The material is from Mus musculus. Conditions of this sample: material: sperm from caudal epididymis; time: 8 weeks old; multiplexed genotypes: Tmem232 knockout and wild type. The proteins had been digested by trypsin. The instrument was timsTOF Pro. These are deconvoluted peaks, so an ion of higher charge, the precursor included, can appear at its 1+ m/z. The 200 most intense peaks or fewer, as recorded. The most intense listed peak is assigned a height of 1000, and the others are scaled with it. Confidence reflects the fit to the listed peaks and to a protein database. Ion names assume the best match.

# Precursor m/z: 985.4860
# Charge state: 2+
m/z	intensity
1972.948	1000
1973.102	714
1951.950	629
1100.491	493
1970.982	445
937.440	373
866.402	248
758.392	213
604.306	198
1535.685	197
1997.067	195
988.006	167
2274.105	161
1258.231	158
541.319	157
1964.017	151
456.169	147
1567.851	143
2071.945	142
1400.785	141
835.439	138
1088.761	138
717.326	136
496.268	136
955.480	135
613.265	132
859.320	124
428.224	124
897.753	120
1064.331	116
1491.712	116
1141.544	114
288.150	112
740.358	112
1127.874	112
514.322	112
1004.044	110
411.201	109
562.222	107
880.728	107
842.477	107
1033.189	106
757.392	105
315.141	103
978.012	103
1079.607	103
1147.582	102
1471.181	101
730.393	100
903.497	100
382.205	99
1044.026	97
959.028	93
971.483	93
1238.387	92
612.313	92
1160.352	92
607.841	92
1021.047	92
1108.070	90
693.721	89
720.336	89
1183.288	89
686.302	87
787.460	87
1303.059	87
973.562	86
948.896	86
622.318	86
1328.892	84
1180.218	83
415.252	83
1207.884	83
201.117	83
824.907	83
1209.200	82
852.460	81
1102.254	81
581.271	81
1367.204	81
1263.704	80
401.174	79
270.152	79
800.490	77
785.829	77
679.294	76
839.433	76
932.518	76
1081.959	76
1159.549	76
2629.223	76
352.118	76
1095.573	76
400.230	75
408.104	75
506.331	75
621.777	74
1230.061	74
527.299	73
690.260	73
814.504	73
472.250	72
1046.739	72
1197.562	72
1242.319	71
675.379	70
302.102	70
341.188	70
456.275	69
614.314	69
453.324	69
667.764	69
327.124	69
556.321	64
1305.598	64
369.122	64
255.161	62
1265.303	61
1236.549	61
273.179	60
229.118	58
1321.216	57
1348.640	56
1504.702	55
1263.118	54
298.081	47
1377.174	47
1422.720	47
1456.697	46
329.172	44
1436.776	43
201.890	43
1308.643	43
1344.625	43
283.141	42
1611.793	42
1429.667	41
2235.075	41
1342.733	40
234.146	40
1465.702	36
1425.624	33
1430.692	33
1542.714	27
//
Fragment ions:
604.31: y6+
866.40: y8+ +FN(deam)
937.44: y9+ +A
1100.49: y10+ +Y
1429.67: y13+ +DTL
315.14: b2+ +QW
428.22: b3+ +L
541.32: b4+ +I
757.39: b6+ +DT
411.20: b3-NH3+
740.36: b6-NH3+
852.46: b7-H2O+
1348.64: b11-H2O+
400.23: a3+
Candidate: QWLIDTLYAFN(deam)SGAVDR - 98%
Precursor error: -0.4 ppm
Cleavages seen: 8 of 16
Protein match: 26S proteasome non-ATPase regulatory subunit 13 (Psmd13, Q9WVJ2)
Residues: 231-247